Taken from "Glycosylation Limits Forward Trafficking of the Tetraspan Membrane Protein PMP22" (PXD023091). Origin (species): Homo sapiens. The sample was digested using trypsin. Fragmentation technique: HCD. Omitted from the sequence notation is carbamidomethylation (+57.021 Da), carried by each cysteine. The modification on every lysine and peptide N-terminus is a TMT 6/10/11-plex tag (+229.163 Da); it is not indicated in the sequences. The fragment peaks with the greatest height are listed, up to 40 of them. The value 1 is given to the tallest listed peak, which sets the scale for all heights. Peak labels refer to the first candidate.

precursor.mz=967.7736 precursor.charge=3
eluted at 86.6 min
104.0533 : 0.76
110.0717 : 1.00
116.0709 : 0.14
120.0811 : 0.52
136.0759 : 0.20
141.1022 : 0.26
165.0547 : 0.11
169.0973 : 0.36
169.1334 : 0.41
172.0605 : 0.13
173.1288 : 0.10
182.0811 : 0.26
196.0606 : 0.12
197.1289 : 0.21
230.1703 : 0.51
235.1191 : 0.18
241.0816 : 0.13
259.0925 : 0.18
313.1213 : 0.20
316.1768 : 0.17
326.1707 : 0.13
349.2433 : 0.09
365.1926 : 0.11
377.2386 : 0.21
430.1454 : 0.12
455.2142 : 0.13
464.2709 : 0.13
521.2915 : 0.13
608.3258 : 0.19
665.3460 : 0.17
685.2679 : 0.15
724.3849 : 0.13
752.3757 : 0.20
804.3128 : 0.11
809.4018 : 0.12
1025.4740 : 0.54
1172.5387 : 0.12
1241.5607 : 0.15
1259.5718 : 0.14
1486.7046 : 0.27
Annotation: 120.0811 = imm. F | 230.1703 = cleaved tag | 377.2386 = b1 | 752.3757 = b6 | 136.0759 = imm. Y | 724.3849 = a6 | 464.2709 = b2 | 809.4018 = b7 | 349.2433 = a1
Ranked matches:
#1 FSSSGGGGGGGRFSSSSGYGGGSSRVCGR selected as M+1, tentative
Observed mass: 2900.299 Da (M+1 peak)